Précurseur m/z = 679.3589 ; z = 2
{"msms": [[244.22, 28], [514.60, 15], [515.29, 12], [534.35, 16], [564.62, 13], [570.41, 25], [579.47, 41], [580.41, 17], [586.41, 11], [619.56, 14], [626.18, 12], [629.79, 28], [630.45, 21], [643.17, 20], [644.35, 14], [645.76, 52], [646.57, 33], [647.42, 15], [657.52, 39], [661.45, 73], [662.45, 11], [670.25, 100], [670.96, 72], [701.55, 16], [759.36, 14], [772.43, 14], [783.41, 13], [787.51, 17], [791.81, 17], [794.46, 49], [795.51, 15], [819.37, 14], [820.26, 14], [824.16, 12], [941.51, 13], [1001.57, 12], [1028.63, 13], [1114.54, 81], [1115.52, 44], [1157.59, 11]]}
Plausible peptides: {"VTESFHAATGIPK": "99%"}
Mods: none
Elemental formula: C61H96N16O19
Theoretical neutral mass: 1356.7038 Da
Share of listed intensity explained: 50%
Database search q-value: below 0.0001
Precursor neutral mass: 1356.703 Da
Stretches of unproven order: T9-G10, P12-K13
Peak labels: 244.22: y2, 515.29: y5, 586.41: y6, 657.52: y7, 794.46: y8, 941.51: y9, 1028.63: y10, 1157.59: y11, 579.47: y11++, 629.79: y12++, 701.55: b6, 772.43: b7, 1001.57: b10, 1114.54: b11, 670.25: p-H2O++, 795.51: y8 M+1, 1115.52: b11 M+1

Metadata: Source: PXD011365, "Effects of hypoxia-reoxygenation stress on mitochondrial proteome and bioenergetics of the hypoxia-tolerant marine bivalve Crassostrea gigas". The analysed material came from Magallana gigas. Conditions of this sample: material: gill mitochondria; extract: phosphoprotein-enriched mitochondrial proteins. Cleavage enzyme: trypsin. Fragments were measured at unit resolution, so match them within 0.5 m/z.